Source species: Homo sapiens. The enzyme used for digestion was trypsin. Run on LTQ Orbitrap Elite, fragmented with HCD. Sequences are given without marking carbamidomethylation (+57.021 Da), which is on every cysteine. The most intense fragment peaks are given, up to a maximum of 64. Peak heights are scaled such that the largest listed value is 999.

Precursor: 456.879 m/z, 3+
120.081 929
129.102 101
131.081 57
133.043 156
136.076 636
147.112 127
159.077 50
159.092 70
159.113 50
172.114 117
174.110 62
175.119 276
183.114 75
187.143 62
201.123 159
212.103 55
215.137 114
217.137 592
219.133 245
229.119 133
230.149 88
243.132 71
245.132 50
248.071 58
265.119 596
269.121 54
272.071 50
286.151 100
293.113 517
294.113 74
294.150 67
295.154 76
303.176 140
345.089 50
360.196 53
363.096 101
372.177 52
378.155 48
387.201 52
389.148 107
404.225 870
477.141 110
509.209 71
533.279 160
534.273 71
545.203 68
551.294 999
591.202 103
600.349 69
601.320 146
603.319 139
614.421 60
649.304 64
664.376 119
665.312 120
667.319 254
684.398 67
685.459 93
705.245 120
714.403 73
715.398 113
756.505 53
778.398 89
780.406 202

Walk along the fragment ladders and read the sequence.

The precursor at m/z 456.879 with charge 3+ has a neutral mass of 1367.615 Da.

y series, C-terminal residue first, counted from water plus a proton (19.018):
y1 175.119: +156.101 = R
y2 303.176: +128.057 = Q
y3 404.225: +101.049 = T
y4 551.294: +147.069 = F
y5 664.376: +113.082 = L/I
Spacing between the final y ion and MH+: 704.25 = a stretch of undetermined residues

The b ladder begins at 1.007 (a proton) and is read from the N-terminus:
b2 229.119: +228.112 = a gap that may be D + L/I, or E + V, or M + P (this step gives no order)
b3 389.148: +160.029 = C(+57.02)
b5 591.202: +202.054 = a gap that may be D + S (this step gives no order)
b6 705.245: +114.043 = N

These singly charged ions give only part of the sequence: [228.112]C[202.054]NLFTQR. L is written for L/I.

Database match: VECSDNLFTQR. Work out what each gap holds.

VE weighs 228.111, for the gap of 228.112.
SD weighs 202.059, for the gap of 202.054.
The peptide's calculated mass is 1367.614 Da.

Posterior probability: 0.99
Peaks accounted for:
m/z 120.081: immonium F
m/z 133.043: immonium C(cam)
m/z 175.119: y1
m/z 201.123: a2
m/z 229.119: b2
m/z 248.071: int(CS)
m/z 286.151: y2-17
m/z 303.176: y2
m/z 363.096: int(CSD)
m/z 387.201: y3-17
m/z 389.148: b3
m/z 404.225: y3
m/z 477.141: int(CSDN)
m/z 533.279: y4-18
m/z 534.273: y4-17
m/z 551.294: y4
m/z 591.202: b5
m/z 664.376: y5
m/z 705.245: b6